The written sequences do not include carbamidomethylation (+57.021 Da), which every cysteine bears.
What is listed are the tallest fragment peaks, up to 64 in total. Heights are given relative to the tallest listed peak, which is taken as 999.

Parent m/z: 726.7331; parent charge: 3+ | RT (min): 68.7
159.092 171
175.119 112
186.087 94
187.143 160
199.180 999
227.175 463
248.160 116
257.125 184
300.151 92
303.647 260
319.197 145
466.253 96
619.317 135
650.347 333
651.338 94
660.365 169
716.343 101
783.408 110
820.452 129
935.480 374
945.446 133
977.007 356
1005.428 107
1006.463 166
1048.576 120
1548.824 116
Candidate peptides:
- IIANAFKDEKIDAVMTVATK	90%
Theoretical neutral mass: 2177.1766 Da
Precursor error: +0.4 ppm
Explained intensity: 59%
Protein: Pur operon repressor (purR, A0AAX1K0C5)
Species: Streptococcus mutans
Measured neutral mass: 2177.177 Da
Residues whose order the peaks leave open: A3-F6, K7-K10, A13-V14, M15-V17, T19-K20
Peak labels: internal AN = 186.087, a2 = 199.180, b2 = 227.175, y2 = 248.160, internal ANA = 257.125, y3 = 319.197, y6 = 650.347, y18+++ = 651.338, y8 = 820.452, y9 = 935.480, y10 = 1048.576, y14 = 1548.824

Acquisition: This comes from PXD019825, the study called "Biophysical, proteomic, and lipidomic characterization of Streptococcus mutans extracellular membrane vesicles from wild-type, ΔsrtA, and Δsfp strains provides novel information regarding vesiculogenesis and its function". The sample was obtained from Streptococcus mutans serotype C. Experimental condition: material: cytoplasmic membrane; medium: Terleckyj defined medium; genotype: srtA deletion. The proteins underwent trypsin digestion. The mass spectrometer was Q Exactive HF.